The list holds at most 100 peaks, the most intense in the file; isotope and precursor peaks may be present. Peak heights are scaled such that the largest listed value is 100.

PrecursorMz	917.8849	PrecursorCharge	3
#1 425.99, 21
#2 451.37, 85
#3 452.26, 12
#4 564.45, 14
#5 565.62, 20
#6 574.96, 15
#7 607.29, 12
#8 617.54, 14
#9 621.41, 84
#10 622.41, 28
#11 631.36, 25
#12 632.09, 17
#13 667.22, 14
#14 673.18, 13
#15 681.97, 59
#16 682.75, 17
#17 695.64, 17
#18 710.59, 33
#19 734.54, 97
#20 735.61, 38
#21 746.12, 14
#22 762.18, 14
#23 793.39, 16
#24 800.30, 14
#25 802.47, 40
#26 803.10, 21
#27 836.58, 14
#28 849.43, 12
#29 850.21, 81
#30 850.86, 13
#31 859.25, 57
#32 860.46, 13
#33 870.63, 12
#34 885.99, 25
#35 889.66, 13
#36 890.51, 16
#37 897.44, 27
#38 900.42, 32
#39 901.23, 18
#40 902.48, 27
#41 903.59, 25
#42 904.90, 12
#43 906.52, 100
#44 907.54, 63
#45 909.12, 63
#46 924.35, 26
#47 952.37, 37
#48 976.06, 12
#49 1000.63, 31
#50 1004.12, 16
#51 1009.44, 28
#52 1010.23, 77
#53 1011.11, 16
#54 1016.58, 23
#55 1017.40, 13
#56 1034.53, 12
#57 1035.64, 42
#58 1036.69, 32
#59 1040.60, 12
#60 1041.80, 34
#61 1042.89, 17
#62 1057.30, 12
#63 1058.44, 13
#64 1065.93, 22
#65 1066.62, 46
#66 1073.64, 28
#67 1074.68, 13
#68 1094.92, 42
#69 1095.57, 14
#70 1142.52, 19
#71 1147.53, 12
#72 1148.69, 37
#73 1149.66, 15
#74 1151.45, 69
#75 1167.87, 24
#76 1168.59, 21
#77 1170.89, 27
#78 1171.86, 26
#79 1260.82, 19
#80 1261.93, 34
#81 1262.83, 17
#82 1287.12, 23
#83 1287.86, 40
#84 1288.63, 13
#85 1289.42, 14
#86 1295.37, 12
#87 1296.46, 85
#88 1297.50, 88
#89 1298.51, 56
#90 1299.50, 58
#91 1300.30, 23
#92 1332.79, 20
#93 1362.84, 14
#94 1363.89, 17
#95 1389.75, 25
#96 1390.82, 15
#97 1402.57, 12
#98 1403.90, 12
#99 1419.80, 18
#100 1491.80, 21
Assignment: [TMTpro]-LK[TMTpro]GP[Oxidation]QITGPSLEGDLGLK[TMTpro]
Probability correct: 65%
Other possibilities: none
Precursor neutral mass: 2750.633 Da
Interpreted peaks: 451.37 is y1, 564.45 is y2, 621.41 is y3, 734.54 is y4, 849.43 is y5, 906.52 is y6, 1035.64 is y7, 1332.79 is y10, 667.22 is y10(2+), 1389.75 is y11, 695.64 is y11(2+), 746.12 is y12(2+), 1167.87 is y17(2+), 425.99 is b2(2+), 1261.93 is b6, 631.36 is b6(2+), 1362.84 is b7, 681.97 is b7(2+), 1419.80 is b8, 710.59 is b8(2+), 859.25 is b11(2+), 952.37 is b13(2+), 1066.62 is b15(2+), 1094.92 is b16(2+), 1151.45 is b17(2+), 850.21 is b11-H2O(2+), 1057.30 is b15-H2O(2+), 574.96 is b5(2+) or y8(2+), 802.47 is y13(2+) or b10(2+), 1148.69 is y8 or b5, 452.26 is y1 isotope, 622.41 is y3 isotope, 735.61 is y4 isotope, 1036.69 is y7 isotope, 1262.83 is b6 isotope, 1390.82 is y11 isotope

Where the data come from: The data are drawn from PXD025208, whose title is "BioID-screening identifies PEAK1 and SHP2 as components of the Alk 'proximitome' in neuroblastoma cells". The sample was prepared from Homo sapiens. Sample details: strain: neuroblastoma cell line expressing inducible ALK-BirA*; material: cells; extract: streptavidin pull-down of biotinylated proteins. enzyme=trypsin. Fragment spectra were generated by CID and measured on Orbitrap Fusion Lumos. Fragment tolerance: 0.5 m/z.